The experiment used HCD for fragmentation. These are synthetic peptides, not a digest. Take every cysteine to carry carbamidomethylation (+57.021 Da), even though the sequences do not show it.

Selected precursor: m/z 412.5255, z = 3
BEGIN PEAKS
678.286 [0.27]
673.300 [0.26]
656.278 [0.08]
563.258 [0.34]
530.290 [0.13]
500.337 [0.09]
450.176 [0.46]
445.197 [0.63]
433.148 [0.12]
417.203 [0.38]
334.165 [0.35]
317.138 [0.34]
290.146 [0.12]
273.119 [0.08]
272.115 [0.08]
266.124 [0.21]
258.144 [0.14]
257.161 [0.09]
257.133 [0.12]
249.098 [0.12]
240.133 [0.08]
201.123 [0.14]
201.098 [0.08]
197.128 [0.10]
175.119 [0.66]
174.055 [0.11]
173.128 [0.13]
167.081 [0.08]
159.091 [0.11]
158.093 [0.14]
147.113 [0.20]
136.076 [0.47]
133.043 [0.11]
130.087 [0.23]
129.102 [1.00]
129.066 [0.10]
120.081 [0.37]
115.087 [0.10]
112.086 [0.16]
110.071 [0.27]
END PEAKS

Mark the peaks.
175.119,y(1)+
290.146,y(2)+
450.176,y(3)+
563.258,y(4)+
678.286,y(5)+
317.138,b(2)+
445.197,b(3)+
158.093,y(1)-NH3+
273.119,y(2)-NH3+
433.148,y(3)-NH3+
656.278,b(5)-NH3+
417.203,a(3)+
112.086,imm. R-NH3
133.043,imm. C(cam)

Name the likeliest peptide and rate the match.
RCQIDICDR
Reliability: 99%
Other possibilities: none

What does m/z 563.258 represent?
The m/z 563.258 peak is y(4)+, meaning the last 4 residues (ICDR), charge 1+.

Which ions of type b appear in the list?
b2 and b3.

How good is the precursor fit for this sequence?
The expected m/z is 412.5255, making the error 0.0 ppm.